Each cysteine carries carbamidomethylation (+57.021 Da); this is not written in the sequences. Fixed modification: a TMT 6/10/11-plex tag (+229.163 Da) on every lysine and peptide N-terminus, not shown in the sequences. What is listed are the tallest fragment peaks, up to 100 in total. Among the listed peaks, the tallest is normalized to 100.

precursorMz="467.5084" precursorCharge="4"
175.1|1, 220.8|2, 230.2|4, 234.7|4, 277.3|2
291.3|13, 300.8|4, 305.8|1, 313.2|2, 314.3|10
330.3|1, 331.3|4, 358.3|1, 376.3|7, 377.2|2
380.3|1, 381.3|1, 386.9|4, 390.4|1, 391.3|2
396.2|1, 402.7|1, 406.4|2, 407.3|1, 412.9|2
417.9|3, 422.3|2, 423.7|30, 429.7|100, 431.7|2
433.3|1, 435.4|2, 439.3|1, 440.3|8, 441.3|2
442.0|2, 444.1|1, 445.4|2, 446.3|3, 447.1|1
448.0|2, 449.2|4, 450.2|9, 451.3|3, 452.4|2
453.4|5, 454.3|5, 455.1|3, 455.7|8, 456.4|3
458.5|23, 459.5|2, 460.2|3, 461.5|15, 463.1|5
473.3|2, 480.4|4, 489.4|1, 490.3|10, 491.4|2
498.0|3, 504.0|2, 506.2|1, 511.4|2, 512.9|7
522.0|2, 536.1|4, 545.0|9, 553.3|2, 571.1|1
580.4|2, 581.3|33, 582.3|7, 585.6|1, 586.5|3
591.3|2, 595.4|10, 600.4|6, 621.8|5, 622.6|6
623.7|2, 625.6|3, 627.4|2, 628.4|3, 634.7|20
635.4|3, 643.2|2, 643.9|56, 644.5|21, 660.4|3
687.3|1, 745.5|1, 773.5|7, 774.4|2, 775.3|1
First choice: THLPTEIMDHSK
Conf.: 0.99
Competing matches: nothing close
Modifications: only the fixed ones
Elemental formula: C76[13C]8H137N19[15N]2O24S
Theoretical neutral mass: 1866.0075 Da
Precursor mass error: -1.6 ppm
Matched intensity: 58%
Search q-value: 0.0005
Neutral mass: 1866.004 Da
Peptide ends: one end was not made by the enzyme
Matched peaks: 291.3 = b3++; 331.3 = b1; 376.3 = y1; 377.2 = y1 M+1; 423.7 = y5++ or y9-H2O+++; 429.7 = y9+++; 440.3 = a2; 450.2 = b2-H2O; 451.3 = b2-H2O M+1; 461.5 = y10-H2O+++; 480.4 = y6++; 511.4 = b7++; 545.0 = y7++; 581.3 = b3; 595.4 = y8++; 600.4 = y3; 634.7 = b9++; 643.9 = y9++; 660.4 = b4-H2O

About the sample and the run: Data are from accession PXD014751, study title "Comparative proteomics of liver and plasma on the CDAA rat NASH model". Sample origin: Rattus norvegicus. Sample details: strain: Han Wistar (RjHan:WI); time: 12 weeks on diet; diet: CDAA and CSAA animals mixed in one TMT plex. Proteolysis was carried out with trypsin. Tandem mass spectra were obtained on Orbitrap Fusion Lumos by means of CID fragmentation. Fragment masses are of low resolution, good to about 0.5 m/z.